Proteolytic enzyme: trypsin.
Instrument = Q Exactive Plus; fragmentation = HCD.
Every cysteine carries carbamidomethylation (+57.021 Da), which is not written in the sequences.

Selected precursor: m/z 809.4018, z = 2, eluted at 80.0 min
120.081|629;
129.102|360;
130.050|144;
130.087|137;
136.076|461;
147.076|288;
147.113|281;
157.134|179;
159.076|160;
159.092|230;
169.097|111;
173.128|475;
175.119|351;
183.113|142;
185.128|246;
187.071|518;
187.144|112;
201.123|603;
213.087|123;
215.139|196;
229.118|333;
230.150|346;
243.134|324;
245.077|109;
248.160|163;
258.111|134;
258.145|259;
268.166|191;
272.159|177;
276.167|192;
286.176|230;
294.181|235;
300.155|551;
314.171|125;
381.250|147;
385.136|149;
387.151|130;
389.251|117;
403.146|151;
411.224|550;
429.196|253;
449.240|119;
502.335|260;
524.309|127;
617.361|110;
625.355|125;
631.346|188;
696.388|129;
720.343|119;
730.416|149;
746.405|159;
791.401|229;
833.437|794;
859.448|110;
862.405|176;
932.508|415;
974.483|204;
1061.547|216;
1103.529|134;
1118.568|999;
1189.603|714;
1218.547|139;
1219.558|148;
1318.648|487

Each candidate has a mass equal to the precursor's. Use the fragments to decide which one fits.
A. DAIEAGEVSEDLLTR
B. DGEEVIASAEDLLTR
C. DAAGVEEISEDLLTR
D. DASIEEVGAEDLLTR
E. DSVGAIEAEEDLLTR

A fits best. Matched ions (b and y): 15 for A, 6 for B, 9 for C, 7 for D and 6 for E.

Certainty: 0.99
Annotation:
| m/z | ion |
|---|---|
| 159.076 | a2 |
| 175.119 | y1 |
| 187.071 | b2 |
| 258.111 | internal EAG |
| 272.159 | a3 |
| 276.167 | y2 |
| 300.155 | b3 |
| 314.171 | internal AIE |
| 387.151 | internal EAGE |
| 389.251 | y3 |
| 429.196 | b4 |
| 502.335 | y4 |
| 617.361 | y5 |
| 746.405 | y6 |
| 833.437 | y7 |
| 932.508 | y8 |
| 1061.547 | y9 |
| 1118.568 | y10 |
| 1189.603 | y11 |
| 1318.648 | y12 |